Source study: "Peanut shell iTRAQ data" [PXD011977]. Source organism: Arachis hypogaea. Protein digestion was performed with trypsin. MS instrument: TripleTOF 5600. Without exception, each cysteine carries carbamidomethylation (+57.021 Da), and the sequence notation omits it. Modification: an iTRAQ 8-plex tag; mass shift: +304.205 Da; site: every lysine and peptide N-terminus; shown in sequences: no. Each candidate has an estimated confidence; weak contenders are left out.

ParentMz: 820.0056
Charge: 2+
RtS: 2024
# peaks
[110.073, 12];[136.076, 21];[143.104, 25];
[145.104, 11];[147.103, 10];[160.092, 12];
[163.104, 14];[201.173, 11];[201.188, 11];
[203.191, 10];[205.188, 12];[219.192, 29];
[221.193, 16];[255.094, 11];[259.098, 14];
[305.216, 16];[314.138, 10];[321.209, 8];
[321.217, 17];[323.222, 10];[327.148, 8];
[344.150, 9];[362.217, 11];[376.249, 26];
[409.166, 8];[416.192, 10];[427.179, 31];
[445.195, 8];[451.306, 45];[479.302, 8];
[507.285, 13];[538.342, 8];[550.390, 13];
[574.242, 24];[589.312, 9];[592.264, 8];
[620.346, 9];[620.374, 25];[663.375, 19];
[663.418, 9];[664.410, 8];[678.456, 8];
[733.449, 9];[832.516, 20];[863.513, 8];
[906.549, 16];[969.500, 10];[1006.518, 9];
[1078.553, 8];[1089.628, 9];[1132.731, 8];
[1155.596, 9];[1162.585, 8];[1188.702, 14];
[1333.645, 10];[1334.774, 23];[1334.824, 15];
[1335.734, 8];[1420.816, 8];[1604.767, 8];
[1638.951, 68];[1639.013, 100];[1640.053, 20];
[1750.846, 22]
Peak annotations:
- b1, 376.249
- a2, 479.302
- b2, 507.285
- y2, 550.390
- b3, 620.374
- y3, 678.456
- b4, 733.449
- b5, 832.516
- y5, 906.549
- b7, 1089.628
- y7, 1132.731
- b8, 1188.702
- prec, 1639.013
Top candidate: AMLLVEQVK (confidence 99%)
PTMs: only the fixed ones
Chemical formula: C60[13C]14H131N17[15N]2O19S
Monoisotopic mass: 1638.0000 Da
Precursor error: -2.0 ppm
Intensity explained: 27%
Residues the ladder does not order: none